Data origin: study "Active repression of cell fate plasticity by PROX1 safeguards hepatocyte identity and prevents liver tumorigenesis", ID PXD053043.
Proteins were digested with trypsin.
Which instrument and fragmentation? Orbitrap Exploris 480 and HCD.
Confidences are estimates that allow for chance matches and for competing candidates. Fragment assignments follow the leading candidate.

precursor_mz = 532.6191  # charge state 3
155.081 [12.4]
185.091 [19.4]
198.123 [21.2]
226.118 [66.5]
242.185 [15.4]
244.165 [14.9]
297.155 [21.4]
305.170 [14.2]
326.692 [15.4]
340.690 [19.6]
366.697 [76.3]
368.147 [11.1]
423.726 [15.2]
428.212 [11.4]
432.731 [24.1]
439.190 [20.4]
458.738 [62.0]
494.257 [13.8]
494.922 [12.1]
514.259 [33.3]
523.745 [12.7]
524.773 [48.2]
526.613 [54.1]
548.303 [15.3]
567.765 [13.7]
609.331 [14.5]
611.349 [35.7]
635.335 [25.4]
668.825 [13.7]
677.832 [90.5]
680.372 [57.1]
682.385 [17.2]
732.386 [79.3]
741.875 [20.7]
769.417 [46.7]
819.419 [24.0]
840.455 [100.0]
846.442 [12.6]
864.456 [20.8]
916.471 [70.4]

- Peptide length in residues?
  It has 16 residues.

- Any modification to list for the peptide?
  No modifications to list.

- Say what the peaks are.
  y6 = 548.30; y7 +S = 635.34; y8 +P = 732.39; y8²⁺ = 366.70; y9 +S = 819.42; y10 +P = 916.47; y10²⁺ = 458.74; y11²⁺ +A = 494.26; y14²⁺ +TEH = 677.83; y15²⁺ +K = 741.88; y15³⁺ = 494.92; b2 +LK = 242.19; b5 +TEH = 609.33; b5²⁺ = 305.17; b6 +A = 680.37; b6²⁺ = 340.69; b8 +PS = 864.46; b8²⁺ = 432.73; b10²⁺ +PS = 524.77; y14-H2O²⁺ = 668.83; b8-H2O = 846.44; b8-H2O²⁺ = 423.73; precursor-H2O³⁺ = 526.61; PS internal = 185.09; TEHA internal = 439.19

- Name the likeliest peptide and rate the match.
  LKTEHAPSPSSGGTVK [99%]